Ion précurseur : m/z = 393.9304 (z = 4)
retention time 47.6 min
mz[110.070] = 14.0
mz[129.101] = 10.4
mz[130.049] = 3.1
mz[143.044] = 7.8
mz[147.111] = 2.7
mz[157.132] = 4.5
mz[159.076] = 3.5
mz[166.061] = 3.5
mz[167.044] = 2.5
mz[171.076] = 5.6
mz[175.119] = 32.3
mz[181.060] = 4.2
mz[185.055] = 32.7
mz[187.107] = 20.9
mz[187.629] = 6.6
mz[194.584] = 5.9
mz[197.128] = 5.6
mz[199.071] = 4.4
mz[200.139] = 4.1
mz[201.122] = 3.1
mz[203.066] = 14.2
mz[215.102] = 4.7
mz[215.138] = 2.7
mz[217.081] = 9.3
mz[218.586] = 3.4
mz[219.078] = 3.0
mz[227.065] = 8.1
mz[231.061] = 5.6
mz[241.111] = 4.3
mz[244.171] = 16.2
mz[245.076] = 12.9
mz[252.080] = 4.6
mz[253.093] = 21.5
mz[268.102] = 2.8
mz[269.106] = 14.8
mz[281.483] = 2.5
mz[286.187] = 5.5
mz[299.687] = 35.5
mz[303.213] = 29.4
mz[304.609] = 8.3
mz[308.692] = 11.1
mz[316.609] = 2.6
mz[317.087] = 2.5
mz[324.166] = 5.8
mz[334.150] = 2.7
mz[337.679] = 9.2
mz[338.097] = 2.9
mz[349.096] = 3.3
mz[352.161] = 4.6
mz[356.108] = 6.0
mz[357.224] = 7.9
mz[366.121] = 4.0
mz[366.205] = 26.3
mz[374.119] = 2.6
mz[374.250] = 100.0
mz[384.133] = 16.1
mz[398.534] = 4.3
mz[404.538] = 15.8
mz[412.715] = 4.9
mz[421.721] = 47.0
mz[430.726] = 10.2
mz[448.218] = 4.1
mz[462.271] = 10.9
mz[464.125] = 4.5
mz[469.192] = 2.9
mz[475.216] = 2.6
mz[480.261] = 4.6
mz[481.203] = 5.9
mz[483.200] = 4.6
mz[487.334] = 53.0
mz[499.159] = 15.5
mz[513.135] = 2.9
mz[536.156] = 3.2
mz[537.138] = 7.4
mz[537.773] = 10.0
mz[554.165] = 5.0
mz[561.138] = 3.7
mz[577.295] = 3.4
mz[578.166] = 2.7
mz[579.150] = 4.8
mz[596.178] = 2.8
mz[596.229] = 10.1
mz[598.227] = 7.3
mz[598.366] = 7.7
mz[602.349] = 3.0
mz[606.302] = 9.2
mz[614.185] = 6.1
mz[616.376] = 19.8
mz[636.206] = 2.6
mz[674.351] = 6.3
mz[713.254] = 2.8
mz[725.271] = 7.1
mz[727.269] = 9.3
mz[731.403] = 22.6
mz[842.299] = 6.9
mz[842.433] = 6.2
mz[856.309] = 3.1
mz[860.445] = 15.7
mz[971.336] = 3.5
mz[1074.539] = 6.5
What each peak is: 175.119 y1 +R, 303.213 y2 +K, 374.250 y3 +A, 187.629 y3++, 487.334 y4 +L, 244.171 y4++, 616.376 y5 +E, 308.692 y5++, 731.403 y6 +D, 366.205 y6++, 860.445 y7 +E, 430.726 y7++, 480.261 y8++ +V, 1074.539 y9 +D, 537.773 y9++, 606.302 y10++ +H, 404.538 y10+++, 448.218 y11+++ +M, 231.061 b2 +DD, 499.159 b4 +MH, 614.185 b5 +D, 713.254 b6 +V, 842.299 b7 +E, 286.187 y2-NH3, 357.224 y3-NH3, 598.366 y5-H2O, 299.687 y5-H2O++, 842.433 y7-H2O, 421.721 y7-H2O++, 596.178 b5-H2O, 203.066 a2, 187.107 internal-DV-CO, 200.139 internal-AK, 215.102 internal-DV, 217.081 internal-ED-CO, 227.065 internal-ED-H2O, 241.111 internal-MH-CO, 245.076 internal-ED, 253.093 internal-HD, 269.106 internal-MH, 352.161 internal-HDV, 356.108 internal-EDE-H2O, 374.119 internal-EDE, 384.133 internal-DMH, 481.203 internal-HDVE, 483.200 internal-MHDV, 110.070 imm. H
Proposed peptide: DDMHDVEDELAKR (secure)
Mods: none
Molecular formula: C63H101N19O26S
Calculated monoisotopic mass: 1571.6886 Da
Precursor mass error: +2.5 ppm
Intensity explained: 72%
Backbone bonds with an ion: 11 of 12
Protein match: Gamma-adducin (ADD3, Q9UEY8)
Residues: 633-645
Organism: Homo sapiens

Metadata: Species of origin: Homo sapiens. Experimental condition: clinical group: histologically normal; time: adult; material: CD8+ T cells; extract: basic reversed-phase peptide fractionation; method: basic reversed-phase fractionation, LTQ Orbitrap Elite; fraction: 13. Protein digestion was performed with trypsin. Fragmentation: HCD.